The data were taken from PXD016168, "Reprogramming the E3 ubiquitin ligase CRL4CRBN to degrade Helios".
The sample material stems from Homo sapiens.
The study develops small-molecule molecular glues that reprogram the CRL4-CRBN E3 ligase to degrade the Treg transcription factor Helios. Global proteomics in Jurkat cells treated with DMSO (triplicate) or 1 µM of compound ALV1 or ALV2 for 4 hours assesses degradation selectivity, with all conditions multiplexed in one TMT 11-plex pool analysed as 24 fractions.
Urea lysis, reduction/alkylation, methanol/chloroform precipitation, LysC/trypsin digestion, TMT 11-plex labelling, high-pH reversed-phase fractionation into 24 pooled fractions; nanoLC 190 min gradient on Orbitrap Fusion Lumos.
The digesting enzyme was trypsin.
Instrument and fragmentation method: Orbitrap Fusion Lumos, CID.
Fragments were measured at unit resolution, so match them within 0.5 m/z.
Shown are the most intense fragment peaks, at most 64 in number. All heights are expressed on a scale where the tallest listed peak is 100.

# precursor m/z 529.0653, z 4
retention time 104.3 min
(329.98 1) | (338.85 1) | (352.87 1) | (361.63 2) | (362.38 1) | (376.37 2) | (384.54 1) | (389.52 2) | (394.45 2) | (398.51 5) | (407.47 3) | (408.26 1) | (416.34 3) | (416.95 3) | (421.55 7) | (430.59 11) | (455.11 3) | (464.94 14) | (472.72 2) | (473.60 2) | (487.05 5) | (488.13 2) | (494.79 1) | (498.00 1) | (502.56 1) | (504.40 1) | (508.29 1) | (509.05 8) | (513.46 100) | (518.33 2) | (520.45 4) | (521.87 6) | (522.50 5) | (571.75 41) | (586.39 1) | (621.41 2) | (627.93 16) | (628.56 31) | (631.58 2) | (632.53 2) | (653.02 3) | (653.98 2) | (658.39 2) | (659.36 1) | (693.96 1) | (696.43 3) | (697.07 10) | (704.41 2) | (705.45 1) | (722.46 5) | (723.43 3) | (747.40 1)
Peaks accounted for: 520.45 -> y3; 521.87 -> y8^2; 571.75 -> y9^2; 627.93 -> y10^2; 696.43 -> y11^2; 464.94 -> y11^3; 621.41 -> b3; 722.46 -> b4; 430.59 -> b5^2; 723.43 -> b4 M+1
Best hit: (+229.16)-M(+15.99)MLTHLVVRPGLGSK(+229.16)
P(correct): 0.70
Competing matches: (+229.16)-MM(+15.99)LTHLVVRPGLGSK(+229.16) (0.25)
Neutral mass: 2112.232 Da